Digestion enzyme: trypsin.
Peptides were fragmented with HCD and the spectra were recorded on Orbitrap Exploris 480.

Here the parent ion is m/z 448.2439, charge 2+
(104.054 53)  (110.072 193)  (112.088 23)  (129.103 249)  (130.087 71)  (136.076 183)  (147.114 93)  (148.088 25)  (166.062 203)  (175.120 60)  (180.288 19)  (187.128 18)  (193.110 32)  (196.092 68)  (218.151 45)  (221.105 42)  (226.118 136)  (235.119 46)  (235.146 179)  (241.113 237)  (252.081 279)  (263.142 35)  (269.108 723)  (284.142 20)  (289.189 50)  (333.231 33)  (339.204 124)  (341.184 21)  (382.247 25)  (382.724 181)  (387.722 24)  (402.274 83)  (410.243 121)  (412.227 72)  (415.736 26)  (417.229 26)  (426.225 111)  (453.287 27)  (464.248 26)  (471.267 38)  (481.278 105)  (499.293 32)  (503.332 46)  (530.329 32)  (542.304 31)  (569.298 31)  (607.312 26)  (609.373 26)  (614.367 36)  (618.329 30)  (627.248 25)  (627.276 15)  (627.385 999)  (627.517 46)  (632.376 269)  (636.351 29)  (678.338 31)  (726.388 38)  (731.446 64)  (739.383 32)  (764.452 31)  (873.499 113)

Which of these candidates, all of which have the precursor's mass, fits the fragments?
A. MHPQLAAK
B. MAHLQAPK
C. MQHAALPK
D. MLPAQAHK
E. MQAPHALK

MHPQLAAK, choice A.

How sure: good
Annotated peaks: 104.05 [imm M], 110.07 [imm H], 129.10 [y1-H2O], 130.09 [y1-NH3], 147.11 [y1], 218.15 [y2], 226.12 [int PQ], 235.12 [int HP], 241.11 [a2], 269.11 [b2], 289.19 [y3], 339.20 [int PQL], 382.72 [y7++], 402.27 [y4], 410.24 [int PQLA], 481.28 [int PQLAA], 530.33 [y5], 607.31 [b5], 627.39 [y6], 678.34 [b6], 764.45 [y7]